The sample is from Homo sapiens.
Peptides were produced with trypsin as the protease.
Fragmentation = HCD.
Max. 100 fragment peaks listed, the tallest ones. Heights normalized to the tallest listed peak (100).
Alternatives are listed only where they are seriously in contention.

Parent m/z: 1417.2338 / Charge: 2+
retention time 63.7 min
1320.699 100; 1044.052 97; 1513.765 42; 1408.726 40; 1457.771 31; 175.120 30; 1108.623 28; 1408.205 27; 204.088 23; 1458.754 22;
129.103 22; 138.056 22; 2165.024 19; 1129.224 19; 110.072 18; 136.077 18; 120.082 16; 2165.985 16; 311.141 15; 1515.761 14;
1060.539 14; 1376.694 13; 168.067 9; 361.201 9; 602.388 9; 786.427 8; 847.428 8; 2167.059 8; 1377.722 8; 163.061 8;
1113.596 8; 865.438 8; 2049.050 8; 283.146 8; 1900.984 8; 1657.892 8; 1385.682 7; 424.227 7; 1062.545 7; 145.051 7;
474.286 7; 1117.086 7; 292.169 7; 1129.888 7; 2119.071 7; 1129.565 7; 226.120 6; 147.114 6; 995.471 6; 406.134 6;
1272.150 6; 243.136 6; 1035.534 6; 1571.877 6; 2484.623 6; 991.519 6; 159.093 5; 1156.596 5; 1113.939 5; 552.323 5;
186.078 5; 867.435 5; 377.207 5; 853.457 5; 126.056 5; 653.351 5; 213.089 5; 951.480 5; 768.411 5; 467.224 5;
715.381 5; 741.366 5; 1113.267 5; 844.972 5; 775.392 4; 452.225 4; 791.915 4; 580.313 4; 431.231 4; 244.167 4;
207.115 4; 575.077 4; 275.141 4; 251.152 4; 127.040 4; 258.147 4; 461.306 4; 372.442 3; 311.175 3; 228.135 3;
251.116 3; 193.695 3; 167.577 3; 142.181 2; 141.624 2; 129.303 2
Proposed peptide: YKFYLAFENSLHPDYITEKLWR (confidence 98%)
Modified residues: none
Monoisotopic mass: 2832.4275 Da
Intensity explained: 47%
Bond coverage: 13 of 21
Observed mass: 2832.453 Da
Ions assigned: {"Imm-H": 110.072, "Imm-F": 120.082, "Imm-Y": 136.077, "Imm-W": 159.093, "y1": 175.120, "internal PD": 213.089, "internal LH": 251.152, "internal EK": 258.147, "b2-NH3": 275.141, "internal FY-CO": 283.146, "b2": 292.169, "internal FY": 311.141, "y2": 361.201, "internal FYL": 424.227, "y3": 474.286, "internal KFYL": 552.323, "y4": 602.388, "b5": 715.381, "b6-H2O": 768.411, "b6": 786.427, "b8": 1062.545, "y8": 1108.623, "y10": 1320.699, "b11": 1376.694, "prec-H2O++": 1408.205, "prec-NH3++": 1408.726, "y11": 1457.771, "b12": 1513.765, "y13": 1657.892, "y15": 1900.984, "y17": 2119.071}